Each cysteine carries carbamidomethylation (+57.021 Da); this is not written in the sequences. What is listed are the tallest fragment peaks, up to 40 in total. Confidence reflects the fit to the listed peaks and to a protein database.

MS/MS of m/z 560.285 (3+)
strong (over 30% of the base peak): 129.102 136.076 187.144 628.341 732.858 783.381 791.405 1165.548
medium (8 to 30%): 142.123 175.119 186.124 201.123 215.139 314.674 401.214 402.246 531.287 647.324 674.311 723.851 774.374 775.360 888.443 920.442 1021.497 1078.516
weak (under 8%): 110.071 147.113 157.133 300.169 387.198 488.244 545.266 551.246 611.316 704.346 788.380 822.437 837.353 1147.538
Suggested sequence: ITGGGKSGTEYPENLR [0.99]
Modified residues: none
Molecular formula: C71H115N21O26
Share of listed intensity explained: 80%
Bonds covered: 13 of 15
Assignments: y1 +R 175.12 | y3 +NL 402.25 | y4 +E 531.29 | y5 +P 628.34 | y5++ 314.67 | y6 +Y 791.41 | y7 +E 920.44 | y8 +T 1021.50 | y9 +G 1078.52 | y10 +S 1165.55 | y11++ +K 647.32 | y13++ +GG 704.35 | y14++ +G 732.86 | y15++ +T 783.38 | b2 +IT 215.14 | b10 888.44 | y5-NH3 611.32 | y6-NH3 774.37 | y6-H2O++ 387.20 | y10-H2O 1147.54 | y14-H2O++ 723.85 | a2 187.14 | internal GK 186.12 | internal GGGK 300.17 | Imm-Y 136.08

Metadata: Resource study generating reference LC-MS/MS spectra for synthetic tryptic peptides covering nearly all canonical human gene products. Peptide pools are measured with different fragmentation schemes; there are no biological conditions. Sample details: run type: standard. Fragment ions were generated by HCD. Origin: chemical peptide synthesis.